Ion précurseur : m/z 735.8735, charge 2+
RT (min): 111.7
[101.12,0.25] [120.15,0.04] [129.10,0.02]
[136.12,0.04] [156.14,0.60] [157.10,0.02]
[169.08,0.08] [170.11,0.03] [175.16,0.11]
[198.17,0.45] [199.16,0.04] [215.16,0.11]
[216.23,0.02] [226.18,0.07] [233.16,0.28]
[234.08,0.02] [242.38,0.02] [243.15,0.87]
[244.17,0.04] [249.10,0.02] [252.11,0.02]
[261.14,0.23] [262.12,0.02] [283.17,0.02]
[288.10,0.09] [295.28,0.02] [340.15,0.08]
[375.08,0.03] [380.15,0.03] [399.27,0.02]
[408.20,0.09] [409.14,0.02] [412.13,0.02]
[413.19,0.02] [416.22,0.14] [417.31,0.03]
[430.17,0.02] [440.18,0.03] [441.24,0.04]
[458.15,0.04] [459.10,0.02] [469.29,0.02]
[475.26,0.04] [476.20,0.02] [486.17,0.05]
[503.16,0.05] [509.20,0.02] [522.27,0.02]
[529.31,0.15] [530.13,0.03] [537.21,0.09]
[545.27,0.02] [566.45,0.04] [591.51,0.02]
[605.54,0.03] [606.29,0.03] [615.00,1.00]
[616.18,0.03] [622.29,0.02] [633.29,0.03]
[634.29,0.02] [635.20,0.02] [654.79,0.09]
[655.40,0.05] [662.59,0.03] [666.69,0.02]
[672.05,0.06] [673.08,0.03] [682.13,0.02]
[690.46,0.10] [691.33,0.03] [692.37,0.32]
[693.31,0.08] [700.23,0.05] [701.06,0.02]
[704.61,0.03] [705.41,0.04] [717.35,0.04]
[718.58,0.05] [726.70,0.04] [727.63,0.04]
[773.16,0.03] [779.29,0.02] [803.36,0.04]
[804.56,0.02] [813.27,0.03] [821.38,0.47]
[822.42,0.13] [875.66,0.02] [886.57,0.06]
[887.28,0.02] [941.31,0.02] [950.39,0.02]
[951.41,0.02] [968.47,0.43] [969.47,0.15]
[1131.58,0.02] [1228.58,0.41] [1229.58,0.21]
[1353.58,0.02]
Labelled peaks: y(1) +R 175.16; y(2) +I 288.10; y(3) +Q 416.22; y(4) +L 529.31; y(5) +Y 692.37; y(6) +E 821.38; y(7) +F 968.47; y(9) +PY 1228.58; y(9)^2+ 615.00; b(1) +[+57.0215]-A 129.10; b(2) +N 243.15; b(3) +P 340.15; b(4) +Y 503.16; b(6) +FE 779.29; y(3)-NH3 399.27; y(6)-H2O 803.36; y(7)-H2O 950.39; b(2)-NH3 226.18; b(4)-NH3 486.17; b(5)-NH3 633.29; a(1) 101.12; a(2) 215.16; a(4) 475.26; imm. F 120.15; imm. Y 136.12; y(3) 13C 417.31; y(4) 13C 530.13; y(5) 13C 693.31; y(6) 13C 822.42; y(7) 13C 969.47; y(9) 13C 1229.58
Possible identities:
* [+57.0215]-ANPYFEYLQIR - 0.70
Precursor neutral mass: 1469.732 Da

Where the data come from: Proteins were subjected to digestion with trypsin. Fragmentation by HCD. The fragment scans are low resolution (about ±0.5 m/z).